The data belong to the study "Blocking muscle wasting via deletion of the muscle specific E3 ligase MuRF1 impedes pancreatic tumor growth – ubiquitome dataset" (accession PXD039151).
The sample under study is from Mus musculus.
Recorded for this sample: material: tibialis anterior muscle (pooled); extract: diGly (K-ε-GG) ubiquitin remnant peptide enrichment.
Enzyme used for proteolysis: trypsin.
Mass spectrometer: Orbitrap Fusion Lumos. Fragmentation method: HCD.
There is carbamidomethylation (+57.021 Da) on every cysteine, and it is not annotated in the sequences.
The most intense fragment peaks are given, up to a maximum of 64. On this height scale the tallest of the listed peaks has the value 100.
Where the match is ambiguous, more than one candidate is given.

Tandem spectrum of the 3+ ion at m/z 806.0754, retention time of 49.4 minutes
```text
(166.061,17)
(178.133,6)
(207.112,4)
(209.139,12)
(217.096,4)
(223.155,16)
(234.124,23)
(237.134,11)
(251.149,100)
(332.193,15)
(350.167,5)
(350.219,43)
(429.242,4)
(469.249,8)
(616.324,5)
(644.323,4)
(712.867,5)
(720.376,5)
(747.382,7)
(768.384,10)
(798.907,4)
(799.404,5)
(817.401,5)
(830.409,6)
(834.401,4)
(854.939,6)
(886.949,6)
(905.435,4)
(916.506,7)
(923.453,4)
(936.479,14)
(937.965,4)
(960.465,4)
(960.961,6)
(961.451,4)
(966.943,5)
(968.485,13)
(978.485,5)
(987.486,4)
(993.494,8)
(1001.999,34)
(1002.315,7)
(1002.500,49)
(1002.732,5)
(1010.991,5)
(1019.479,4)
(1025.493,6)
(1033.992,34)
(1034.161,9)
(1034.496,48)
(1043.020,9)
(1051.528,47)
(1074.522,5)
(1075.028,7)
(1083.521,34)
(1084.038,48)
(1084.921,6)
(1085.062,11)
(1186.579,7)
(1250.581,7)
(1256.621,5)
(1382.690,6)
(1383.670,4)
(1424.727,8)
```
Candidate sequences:
#1 LHVMYIGRPVPAM[Oxidation]TW[Dioxidation]FHGQK - 75%
#2 LHVMYIGRPVP[Oxidation]AMTW[Dioxidation]FHGQK - 10%
Protein's organism: Mus musculus
Observed mass: 2415.204 Da
Assignments (top candidate):
209.139,HV-CO internal
223.155,a2
237.134,HV internal
251.149,b2
332.193,y3
350.219,b3
469.249,y4
616.324,y5
644.323,b5
768.384,y19+++
830.409,y14++
834.401,y6
886.949,y15++
936.479,y16-CH4SO++
968.485,y16++
1001.999,y17-CH4SO++
1002.500,y17-CH4SO++ M+1
1025.493,y17-NH3++
1033.992,y17++
1034.496,b17-NH3++
1043.020,b17++
1074.522,y18-H2O++
1075.028,y18-NH3++
1083.521,y18++
1250.581,y10
1382.690,y12-CH4SO